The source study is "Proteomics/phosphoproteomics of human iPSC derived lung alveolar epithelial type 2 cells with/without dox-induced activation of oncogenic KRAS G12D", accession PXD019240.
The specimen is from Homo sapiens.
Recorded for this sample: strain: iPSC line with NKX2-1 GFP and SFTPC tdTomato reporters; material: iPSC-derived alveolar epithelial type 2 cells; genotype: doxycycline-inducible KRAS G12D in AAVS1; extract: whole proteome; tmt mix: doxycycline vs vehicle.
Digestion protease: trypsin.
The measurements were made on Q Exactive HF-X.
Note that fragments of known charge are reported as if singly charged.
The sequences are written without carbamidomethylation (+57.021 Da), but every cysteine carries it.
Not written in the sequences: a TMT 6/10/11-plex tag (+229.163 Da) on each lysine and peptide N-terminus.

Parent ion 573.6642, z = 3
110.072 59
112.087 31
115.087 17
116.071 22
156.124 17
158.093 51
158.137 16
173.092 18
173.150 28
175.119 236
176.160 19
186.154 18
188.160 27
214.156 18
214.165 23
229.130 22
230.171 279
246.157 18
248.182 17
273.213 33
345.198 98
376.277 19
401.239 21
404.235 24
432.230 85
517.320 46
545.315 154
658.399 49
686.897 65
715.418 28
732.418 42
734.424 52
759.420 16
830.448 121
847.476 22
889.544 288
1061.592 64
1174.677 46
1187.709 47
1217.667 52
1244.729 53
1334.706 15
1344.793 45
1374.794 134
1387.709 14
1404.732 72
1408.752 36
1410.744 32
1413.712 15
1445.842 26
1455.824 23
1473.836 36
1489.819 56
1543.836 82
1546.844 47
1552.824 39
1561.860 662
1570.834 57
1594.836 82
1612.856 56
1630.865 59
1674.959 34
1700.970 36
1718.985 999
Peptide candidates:
  DSLLGDKGQTAR | near certain, 99%
Mods: only the fixed ones | Chemical formula: C67[13C]8H129N19[15N]2O24 | Calculated monoisotopic mass: 1717.9728 Da | Protein match: DNA replication licensing factor MCM7 (MCM7, P33993) | Position in protein: 642-653 | Taxon: Homo sapiens | Stretches of unproven order: none
Assigned peaks: 112.087 immonium R-17 | 158.093 y1-17 | 175.119 y1 | 229.130 y2-17 | 230.171 tag ion | 246.157 y2 | 345.198 b1 | 404.235 a2 | 432.230 b2 | 517.320 a3 | 545.315 b3 | 658.399 b4 | 686.897 b9(2+) | 715.418 b5 | 830.448 b6 | 889.544 y6 | 1061.592 y8 | 1174.677 y9 | 1187.709 b7 | 1244.729 b8 | 1374.794 y11 | 1445.842 a10 | 1455.824 b10-18 | 1473.836 b10 | 1718.985 precursor